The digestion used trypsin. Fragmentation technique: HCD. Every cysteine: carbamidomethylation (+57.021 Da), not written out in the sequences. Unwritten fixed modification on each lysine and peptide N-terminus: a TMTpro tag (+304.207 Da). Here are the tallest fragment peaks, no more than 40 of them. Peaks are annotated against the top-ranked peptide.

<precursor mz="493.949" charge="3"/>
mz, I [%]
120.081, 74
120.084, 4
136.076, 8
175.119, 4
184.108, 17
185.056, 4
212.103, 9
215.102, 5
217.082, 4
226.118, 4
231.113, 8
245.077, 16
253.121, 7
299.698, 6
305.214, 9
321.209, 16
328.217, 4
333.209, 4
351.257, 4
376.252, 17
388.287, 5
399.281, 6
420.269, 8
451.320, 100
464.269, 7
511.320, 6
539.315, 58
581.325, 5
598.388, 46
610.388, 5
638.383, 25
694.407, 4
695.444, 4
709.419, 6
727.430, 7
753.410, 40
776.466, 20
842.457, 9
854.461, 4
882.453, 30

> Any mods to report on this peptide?
No.

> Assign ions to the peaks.
451.320 y1 +K; 598.388 y2 +F; 299.698 y2 2+; 727.430 y3 +E; 842.457 y4 +D; 376.252 b1 +A; 539.315 b2 +Y; 638.383 b3 +V; 753.410 b4 +D; 882.453 b5 +E; 709.419 y3-H2O; 511.320 a2; 610.388 a3; 854.461 a5; 215.102 internal VD; 217.082 internal DE-CO; 245.077 internal DE; 120.081 imm(F); 136.076 imm(Y); 305.214 intact tag

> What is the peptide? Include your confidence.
{"AYVDEFK": "confident, 98%"}